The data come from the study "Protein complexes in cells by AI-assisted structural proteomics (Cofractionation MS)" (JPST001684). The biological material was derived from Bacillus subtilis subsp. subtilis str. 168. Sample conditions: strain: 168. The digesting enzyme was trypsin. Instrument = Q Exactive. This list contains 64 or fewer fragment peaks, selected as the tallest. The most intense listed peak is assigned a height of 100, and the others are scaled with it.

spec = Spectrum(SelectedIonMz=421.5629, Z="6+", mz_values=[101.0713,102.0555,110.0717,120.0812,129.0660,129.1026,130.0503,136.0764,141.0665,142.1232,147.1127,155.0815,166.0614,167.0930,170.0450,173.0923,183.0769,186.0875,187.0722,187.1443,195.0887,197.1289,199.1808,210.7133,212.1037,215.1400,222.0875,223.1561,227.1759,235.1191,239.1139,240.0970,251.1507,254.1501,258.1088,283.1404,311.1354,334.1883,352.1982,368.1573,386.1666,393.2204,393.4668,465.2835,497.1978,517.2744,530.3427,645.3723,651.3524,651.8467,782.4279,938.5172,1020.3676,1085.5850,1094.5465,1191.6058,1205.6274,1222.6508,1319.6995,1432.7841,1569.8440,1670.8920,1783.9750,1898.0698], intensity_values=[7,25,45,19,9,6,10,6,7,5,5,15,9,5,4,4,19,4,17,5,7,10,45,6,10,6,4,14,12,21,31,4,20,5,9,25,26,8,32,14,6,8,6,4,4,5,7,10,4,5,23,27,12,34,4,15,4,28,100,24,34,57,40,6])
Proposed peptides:
* EAGAGELLLTHLPHFGVHDNLRK (99%)
Mods: none; Monoisotopic mass: 2523.3346 Da; Error: -0.4 ppm; Matched intensity: 82%; Bond coverage: 14 of 22; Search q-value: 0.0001; Taxon: Bacillus subtilis; Neutral mass: 2523.334 Da; Residues whose order the peaks leave open: E1-G3, A4-G5, E6-L8, G16-V17, N20-R22
Peak labels: 1319.6995: y11; 1670.8920: y14; 199.1808: int. LL-CO; 110.0717: H immonium; 1783.9750: y15; 1085.5850: y9; 1569.8440: y13; 352.1982: int. LTH; 239.1139: int. TH; 1222.6508: y10; 938.5172: y8; 311.1354: b4-H2O; 102.0555: a1; 1432.7841: y12; 782.4279: y6; 235.1191: int. PH; 251.1507: int. HL; 183.0769: b2-H2O; 120.0812: F immonium; 187.0722: int. GE; 368.1573: b5-H2O; 223.1561: int. HL-CO; 227.1759: int. LL; 645.3723: y5; 197.1289: int. LT-H2O; 129.0660: int. AG; 258.1088: b3; 334.1883: int. LTH-H2O; 530.3427: y4; 101.0713: int. AG-CO; 129.1026: y1-H2O; 215.1400: int. LT; 386.1666: b5; 147.1127: y1; 187.1443: int. LT-CO; 651.3524: y11-H2O^2; 465.2835: int. LLTH; 186.0875: int. GAG; 497.1978: b6-H2O; 1205.6274: y10-NH3; 240.0970: b3-H2O; 173.0923: a2